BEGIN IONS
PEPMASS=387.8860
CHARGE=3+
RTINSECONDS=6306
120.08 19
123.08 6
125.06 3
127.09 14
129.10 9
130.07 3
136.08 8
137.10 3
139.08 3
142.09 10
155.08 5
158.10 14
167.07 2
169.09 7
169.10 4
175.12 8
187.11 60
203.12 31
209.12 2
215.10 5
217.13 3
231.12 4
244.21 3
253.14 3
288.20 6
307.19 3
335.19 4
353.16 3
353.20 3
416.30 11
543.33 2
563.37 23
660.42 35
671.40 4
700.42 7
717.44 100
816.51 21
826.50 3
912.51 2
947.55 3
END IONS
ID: DVMVGPFKLR
How sure: 99%
Modified residues: none
Formula: C53H88N14O13S
Bond coverage: 8 of 9
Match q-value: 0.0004
Protein's organism: Homo sapiens
Measured neutral mass: 1160.636 Da
Order not fixed by the main ion series: D1-V2
Fragment ions: {"717.44": "y6", "187.11": "a2", "660.42": "y5", "203.12": "internal-VM-CO", "563.37": "y4", "816.51": "y7", "120.08": "imm F", "127.09": "internal-GP-CO", "416.30": "y3", "175.12": "y1", "700.42": "y6-NH3", "288.20": "y2", "155.08": "internal-GP", "215.10": "b2", "231.12": "internal-VM", "947.55": "y8"}

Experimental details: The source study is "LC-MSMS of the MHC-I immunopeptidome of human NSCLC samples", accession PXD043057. The sample material stems from Homo sapiens. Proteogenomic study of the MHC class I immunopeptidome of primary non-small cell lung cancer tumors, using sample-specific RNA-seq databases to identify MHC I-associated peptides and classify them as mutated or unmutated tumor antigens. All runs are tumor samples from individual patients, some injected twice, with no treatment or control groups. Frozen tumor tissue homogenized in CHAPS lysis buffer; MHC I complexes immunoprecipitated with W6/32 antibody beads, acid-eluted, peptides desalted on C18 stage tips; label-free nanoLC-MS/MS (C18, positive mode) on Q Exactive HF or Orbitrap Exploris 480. Sample details: material: lung tumor tissue; clinical group: non-small cell lung carcinoma; extract: MHC class I immunoprecipitation (W6/32), eluted peptides. The peptides were analyzed without enzymatic digestion.